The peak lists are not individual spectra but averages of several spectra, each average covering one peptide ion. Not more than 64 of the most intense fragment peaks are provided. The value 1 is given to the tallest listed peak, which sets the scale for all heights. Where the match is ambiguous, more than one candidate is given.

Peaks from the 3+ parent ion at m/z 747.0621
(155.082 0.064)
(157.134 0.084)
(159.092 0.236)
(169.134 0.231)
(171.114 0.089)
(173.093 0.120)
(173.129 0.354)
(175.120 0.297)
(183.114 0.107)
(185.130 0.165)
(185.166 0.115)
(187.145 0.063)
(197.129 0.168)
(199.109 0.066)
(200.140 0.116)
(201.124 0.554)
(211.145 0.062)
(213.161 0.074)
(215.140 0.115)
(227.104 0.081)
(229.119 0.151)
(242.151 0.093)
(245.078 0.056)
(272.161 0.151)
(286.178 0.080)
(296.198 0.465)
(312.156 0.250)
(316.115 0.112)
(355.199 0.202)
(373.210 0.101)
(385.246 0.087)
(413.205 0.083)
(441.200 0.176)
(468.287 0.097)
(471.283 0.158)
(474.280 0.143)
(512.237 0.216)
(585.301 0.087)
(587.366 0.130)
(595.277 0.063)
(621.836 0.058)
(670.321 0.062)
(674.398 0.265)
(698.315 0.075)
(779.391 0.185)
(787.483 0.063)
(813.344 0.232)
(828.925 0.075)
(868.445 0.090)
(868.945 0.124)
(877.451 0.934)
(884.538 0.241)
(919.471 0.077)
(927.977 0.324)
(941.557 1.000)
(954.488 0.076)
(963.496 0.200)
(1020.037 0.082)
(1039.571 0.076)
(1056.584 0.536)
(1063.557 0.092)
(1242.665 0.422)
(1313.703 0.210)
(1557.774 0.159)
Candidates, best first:
- LSLATPVDEAWDGPLSLNGKR (confidence 0.99)
Molecular formula: C99H159N27O32
Protein's organism: Escherichia coli
Order not fixed by the main ion series: D8-E9, N18-K20
What each peak is: internal GP 155.082 | internal LA-CO 157.134 | Imm-W 159.092 | internal PV-CO 169.134 | internal TP-CO 171.114 | internal AT 173.093 | a2 173.129 | y1 175.120 | b2-H2O 183.114 | internal LA 185.130 | internal PV 197.129 | internal TP 199.109 | b2 201.124 | internal PL 211.145 | internal DE 245.078 | internal SLA 272.161 | internal LAT 286.178 | b3-H2O 296.198 | internal PVD 312.156 | internal DEA 316.115 | internal GPLS 355.199 | internal SLAT 373.210 | b4 385.246 | internal TPVD 413.205 | internal PVDE 441.200 | b5-H2O 468.287 | y9 2+ 471.283 | y4 474.280 | internal PVDEA 512.237 | y5 587.366 | y11 2+ 621.836 | y6 674.398 | internal PVDEAW 698.315 | y14 2+ 779.391 | y7 787.483 | y15 2+ 828.925 | y16-H2O 2+ 868.445 | y16-NH3 2+ 868.945 | y16 2+ 877.451 | y8 884.538 | y17-NH3 2+ 919.471 | y17 2+ 927.977 | y9 941.557 | y18-H2O 2+ 954.488 | y18 2+ 963.496 | y19 2+ 1020.037 | y10 1056.584 | y20 2+ 1063.557 | y11 1242.665 | y12 1313.703 | y14 1557.774

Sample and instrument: The sample under study is from Escherichia coli. Fragmentation method: HCD.